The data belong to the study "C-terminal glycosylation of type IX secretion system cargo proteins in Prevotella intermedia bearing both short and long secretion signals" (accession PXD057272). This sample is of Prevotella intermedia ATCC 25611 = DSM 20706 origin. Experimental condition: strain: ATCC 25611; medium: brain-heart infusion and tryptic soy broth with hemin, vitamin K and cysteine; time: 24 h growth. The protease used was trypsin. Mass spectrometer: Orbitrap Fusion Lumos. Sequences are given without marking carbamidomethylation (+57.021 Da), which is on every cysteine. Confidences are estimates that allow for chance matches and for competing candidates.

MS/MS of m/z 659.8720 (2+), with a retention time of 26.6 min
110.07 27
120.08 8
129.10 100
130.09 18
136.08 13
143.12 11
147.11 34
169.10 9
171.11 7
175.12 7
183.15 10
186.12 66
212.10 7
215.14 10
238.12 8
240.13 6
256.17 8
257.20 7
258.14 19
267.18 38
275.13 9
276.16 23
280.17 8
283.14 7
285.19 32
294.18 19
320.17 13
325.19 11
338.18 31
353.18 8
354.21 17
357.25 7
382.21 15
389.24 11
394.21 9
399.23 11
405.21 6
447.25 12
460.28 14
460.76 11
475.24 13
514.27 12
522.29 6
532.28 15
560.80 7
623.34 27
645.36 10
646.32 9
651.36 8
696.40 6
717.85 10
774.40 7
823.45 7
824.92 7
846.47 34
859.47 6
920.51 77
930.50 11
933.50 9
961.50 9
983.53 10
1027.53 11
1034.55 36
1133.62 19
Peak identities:
| m/z | ion |
|---|---|
| 147.11 | y(1) |
| 276.16 | y(2) |
| 389.24 | y(3) |
| 460.28 | y(4) |
| 623.34 | y(5) |
| 823.45 | y(7) |
| 920.51 | y(8) |
| 460.76 | y(8)++ |
| 1034.55 | y(9) |
| 1133.62 | y(10) |
| 186.12 | b(2) |
| 285.19 | b(3) |
| 399.23 | b(4) |
| 696.40 | b(7) |
| 859.47 | b(8) |
| 930.50 | b(9) |
| 522.29 | b(10)++ |
| 129.10 | y(1)-H2O |
| 130.09 | y(1)-NH3 |
| 258.14 | y(2)-H2O |
| 169.10 | b(2)-NH3 |
| 267.18 | b(3)-H2O |
| 382.21 | b(4)-NH3 |
| 257.20 | a(3) |
| 651.36 | parent-NH3++ |
| 212.10 | internal NP |
| 532.28 | internal PTVYA |
| 645.36 | internal PTVYAI |
| 136.08 | imm. Y |
Likeliest peptide: GKVNPTVYAIEK
ID confidence: 99%
Other contenders: n/a
Formula: C60H99N15O18 | Calculated mass: 1317.7293 Da | Mass error: +0.1 ppm | Intensity explained: 62% | Bond coverage: 9 of 11 | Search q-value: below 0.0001 | Measured neutral mass: 1317.729 Da